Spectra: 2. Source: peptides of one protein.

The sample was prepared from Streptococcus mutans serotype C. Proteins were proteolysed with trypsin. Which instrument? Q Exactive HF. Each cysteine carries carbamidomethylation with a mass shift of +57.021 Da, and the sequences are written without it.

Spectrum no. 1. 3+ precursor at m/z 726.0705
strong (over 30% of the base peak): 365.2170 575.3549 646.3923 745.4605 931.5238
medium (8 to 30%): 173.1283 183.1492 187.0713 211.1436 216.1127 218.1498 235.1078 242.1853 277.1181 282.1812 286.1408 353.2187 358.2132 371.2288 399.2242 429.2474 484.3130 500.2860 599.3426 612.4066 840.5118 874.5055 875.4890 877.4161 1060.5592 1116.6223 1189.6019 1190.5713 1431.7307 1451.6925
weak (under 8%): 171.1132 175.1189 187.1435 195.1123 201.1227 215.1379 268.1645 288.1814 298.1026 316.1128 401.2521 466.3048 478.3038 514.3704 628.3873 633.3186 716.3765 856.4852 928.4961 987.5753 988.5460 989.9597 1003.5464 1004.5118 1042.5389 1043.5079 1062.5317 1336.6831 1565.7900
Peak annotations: 218.1498 y2 +AK; 365.2170 y3 +F; 478.3038 y4 +L; 575.3549 y5 +P; 288.1814 y5^2+; 646.3923 y6 +A; 745.4605 y7 +V; 874.5055 y8 +E; 931.5238 y9 +G; 1060.5592 y10 +E; 1189.6019 y11 +E; 1336.6831 y12 +F; 1451.6925 y13 +D; 242.1853 b2 +LK; 371.2288 b3 +E; 484.3130 b4 +L; 612.4066 b5 +K; 840.5118 b7 +LD; 987.5753 b8 +F; 1116.6223 b9 +E; 1431.7307 b12 +EGE; 716.3765 b12^2+; 201.1227 y2-17; 856.4852 y8-18; 429.2474 y8-17^2+; 1042.5389 y10-18; 353.2187 b3-18; 466.3048 b4-18; 171.1132 int VA; 183.1492 int PL-28; 187.0713 int EG; 211.1436 int PL; 268.1645 int VAP; 277.1181 int FE; 282.1812 int APL; 286.1408 int GEV; 298.1026 int EEG-18; 316.1128 int EEG; 358.2132 int PLF
Suggested sequence: LKELKLDFEEGEVAPLFAK
How sure: 99%
Not ruled out: none

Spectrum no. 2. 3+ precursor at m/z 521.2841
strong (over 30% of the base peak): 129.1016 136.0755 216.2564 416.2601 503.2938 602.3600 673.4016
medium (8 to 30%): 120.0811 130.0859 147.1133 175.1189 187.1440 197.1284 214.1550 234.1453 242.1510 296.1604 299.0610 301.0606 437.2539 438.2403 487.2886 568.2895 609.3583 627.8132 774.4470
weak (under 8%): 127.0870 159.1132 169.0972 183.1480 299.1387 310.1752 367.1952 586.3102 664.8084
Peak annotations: 175.1189 y1 +R; 416.2601 y4 +GLA; 503.2938 y5 +S; 602.3600 y6 +V; 673.4016 y7 +A; 774.4470 y8 +T; 242.1510 b2 +QI; 586.3102 b6; 296.1604 b3-17; 367.1952 b4-17; 437.2539 b5-18; 438.2403 b5-17; 568.2895 b6-18; 214.1550 a2
Suggested sequence: QIAAAMTTTAVSGLAR
How sure: 99%
Not ruled out: none

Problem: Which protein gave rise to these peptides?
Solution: 2-isopropylmalate synthase (leuA, A0AAX1K392).

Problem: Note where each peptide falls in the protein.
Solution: QIAAAMTTTAVSGLAR (59-74), LKELKLDFEEGEVAPLFAK (340-358).

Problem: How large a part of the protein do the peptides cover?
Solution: Of the 521 residues in the protein, the peptides cover 35, or 7%.